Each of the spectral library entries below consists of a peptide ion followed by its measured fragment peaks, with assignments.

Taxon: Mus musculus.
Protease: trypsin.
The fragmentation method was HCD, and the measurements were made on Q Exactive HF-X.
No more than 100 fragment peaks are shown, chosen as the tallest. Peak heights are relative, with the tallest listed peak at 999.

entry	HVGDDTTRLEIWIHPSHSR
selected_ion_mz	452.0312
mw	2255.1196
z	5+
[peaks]
159.092(451) [imm W],
166.061(141),
173.128(156),
175.119(207) [y1],
186.087(201),
199.180(196),
209.139(380) [a2],
237.135(290) [b2],
251.150(216) [int IH],
262.013(513),
290.008(154),
292.150(145) [y5++],
308.018(199),
334.035(73),
345.223(75),
351.673(84) [y6-H2O++],
360.680(208) [y6++],
409.182(172) [b4],
458.308(97),
486.241(125) [y4],
524.208(155) [b5],
562.769(325) [b10++],
583.294(999) [y5],
619.319(142),
621.371(315),
641.347(109),
655.386(114),
660.389(83),
690.374(72),
703.355(52),
720.334(87),
720.438(197),
721.354(66),
749.391(91),
804.413(35),
833.431(33) [y7],
860.407(36),
873.371(41),
888.408(122),
900.497(22),
912.531(58),
952.489(20),
973.482(20) [y16-NH3++],
987.463(31),
1001.483(31),
1013.573(28),
1014.558(17),
1100.577(20),
1124.536(27) [b10],
1187.563(19),
1607.674(11)
END
Conf.: 0.99

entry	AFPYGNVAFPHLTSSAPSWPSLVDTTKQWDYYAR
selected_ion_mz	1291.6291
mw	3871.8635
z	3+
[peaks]
271.141(12) [int GNV],
280.166(36) [int PSL-H2O],
285.156(12) [int NVA],
296.197(10),
298.176(44) [int PSL],
316.166(51) [b3],
318.144(42) [int PYG],
335.172(25),
353.159(45) [int PSW-H2O],
371.173(44) [int PSW],
397.244(39) [int PSLV],
404.190(19),
409.218(59) [y3],
432.188(136) [int PYGN],
449.210(28),
489.243(17),
512.272(59) [int PSLVD],
531.256(188) [int PYGNV],
572.282(406) [y4],
585.263(79),
602.294(105) [int PYGNVA],
650.302(55) [b6],
666.326(69) [y10++],
687.310(87) [y5],
694.353(84),
704.339(70),
721.369(71) [a7],
732.335(151) [b7-NH3],
749.362(231) [b7],
803.375(119) [b8-NH3],
805.394(63),
820.402(97) [b8],
873.392(145) [y6],
893.443(61),
921.951(364) [y15++],
922.452(533) [y15++ 13C],
967.468(149) [b9],
1001.448(226) [y7],
1015.495(91),
1064.517(106) [b10],
1107.043(126) [y18++],
1107.541(314) [y18++ 13C],
1108.528(90),
1129.541(125) [y8],
1219.250(817),
1315.665(66),
1331.639(218) [y10],
1337.156(88),
1446.662(354) [y11],
1453.702(324) [y25++],
1454.196(999) [y25++ 13C],
1527.727(300) [y12-H2O],
1545.737(223) [y12],
1546.734(236) [y12 13C],
1563.249(307),
1660.832(222) [b16],
1698.307(151),
1745.846(91) [y14],
1746.860(117) [y14 13C],
1779.830(91),
1828.364(143),
1842.919(589) [y15],
1843.904(735),
1987.949(27),
2003.941(58),
2013.967(65) [b19-NH3],
2030.006(50),
2030.988(125) [b19],
2031.985(175) [b19 13C],
2115.987(23) [y17],
2116.973(40) [y17 13C],
2213.115(143),
2214.071(260),
2215.023(169) [b21],
2285.060(34),
2336.117(28),
2372.087(31),
2459.137(31),
2543.219(23),
2559.174(27) [y22],
2673.297(17)
END
Conf.: 0.99

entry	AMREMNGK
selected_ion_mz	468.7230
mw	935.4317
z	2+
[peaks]
70.066(131),
72.082(57),
74.061(74),
84.045(80) [imm E-H2O],
84.082(856) [imm K-NH3],
86.097(296),
110.072(202),
129.103(999) [y1-H2O],
130.087(373) [y1-NH3],
147.113(524) [y1],
175.091(196) [a2],
175.119(194),
203.085(66) [b2],
204.135(497) [y2],
214.811(161),
248.161(149),
272.136(81),
283.140(99),
301.152(59) [y3-NH3],
318.176(108) [y3],
359.191(74) [b3],
377.202(57),
386.208(193),
388.215(48),
460.208(414) [p-NH3++],
488.230(142) [b4],
505.264(33),
515.259(43),
572.276(75),
578.262(45) [y5],
591.275(79) [a5],
606.310(169),
619.269(155) [b5],
636.299(71),
686.317(62),
688.291(51),
717.333(84) [y6-NH3],
733.314(238) [b6],
762.334(88),
790.334(207) [b7],
791.326(69),
808.352(120),
810.371(30),
848.358(31)
END
Conf.: 0.99

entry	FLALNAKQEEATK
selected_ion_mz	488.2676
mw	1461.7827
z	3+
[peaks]
110.072(227),
120.081(999) [imm F],
129.102(922) [y1-H2O],
147.113(241) [y1],
175.120(306),
185.165(179),
200.103(179),
207.113(162),
233.165(319) [a2],
239.114(117),
246.156(568),
274.187(235),
337.200(32),
361.184(59),
368.159(37),
370.181(38),
379.187(31),
381.656(54),
425.178(59),
458.236(283),
504.320(42),
509.761(77) [y9++],
544.247(85),
566.304(37) [y10++],
572.243(100),
589.271(74),
601.823(159) [y11++],
605.305(63),
648.371(169),
658.378(55),
673.398(106),
705.344(46) [y6],
740.373(54),
759.409(60),
763.377(152),
794.394(65),
833.436(35) [y7],
841.381(15),
847.461(22),
848.419(34),
849.407(18),
904.473(35) [y8],
1001.501(14),
1018.511(27) [y9],
1223.745(15)
END
Conf.: 0.99